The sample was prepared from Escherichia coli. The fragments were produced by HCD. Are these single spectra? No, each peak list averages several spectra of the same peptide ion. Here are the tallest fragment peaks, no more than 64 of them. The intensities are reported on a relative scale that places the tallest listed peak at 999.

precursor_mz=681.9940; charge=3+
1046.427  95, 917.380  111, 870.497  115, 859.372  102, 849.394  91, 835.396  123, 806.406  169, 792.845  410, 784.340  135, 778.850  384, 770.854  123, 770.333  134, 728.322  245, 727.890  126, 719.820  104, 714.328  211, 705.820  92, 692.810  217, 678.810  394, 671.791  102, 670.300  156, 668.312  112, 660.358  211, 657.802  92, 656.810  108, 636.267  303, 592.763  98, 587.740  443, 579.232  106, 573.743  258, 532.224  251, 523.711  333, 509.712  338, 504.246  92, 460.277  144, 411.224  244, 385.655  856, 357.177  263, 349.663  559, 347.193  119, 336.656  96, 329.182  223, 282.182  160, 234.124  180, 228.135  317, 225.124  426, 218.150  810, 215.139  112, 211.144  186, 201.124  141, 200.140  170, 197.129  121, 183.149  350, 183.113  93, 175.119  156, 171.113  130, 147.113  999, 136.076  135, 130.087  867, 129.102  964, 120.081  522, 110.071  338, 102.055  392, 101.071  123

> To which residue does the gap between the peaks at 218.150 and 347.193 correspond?
gap=129.043; residue=glutamate (E); residue mass=129.043

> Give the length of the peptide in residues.
17 residues long.

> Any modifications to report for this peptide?
Yes, list phosphorylation on D6.

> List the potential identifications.
SLNFLD(ph)FEQPIAELEAK
Match confidence: 0.99
Runners-up: none close

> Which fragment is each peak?
147.11,y1
218.15,y2
347.19,y3
460.28,y4
660.36,y6
870.50,y8
201.12,b2
917.38,b7
1046.43,b8
129.10,y1-H2O
130.09,y1-NH3
200.14,y2-H2O
329.18,y3-H2O
183.11,b2-H2O
282.18,internal-PIA
411.22,internal-PIAE
101.07,imm(Q)
102.06,imm(E)
120.08,imm(F)

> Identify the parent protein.
Acetyl-coenzyme A carboxylase carboxyl transferase subunit alpha (accA, P0ABD5), residues 2 to 18.

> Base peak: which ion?
m/z 147.113 is due to y1, that is, the last residue (K), charge 1+.

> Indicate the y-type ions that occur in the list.
y1, y2, y3, y4, y6 and y8.

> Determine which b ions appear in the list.
b2, b7 and b8.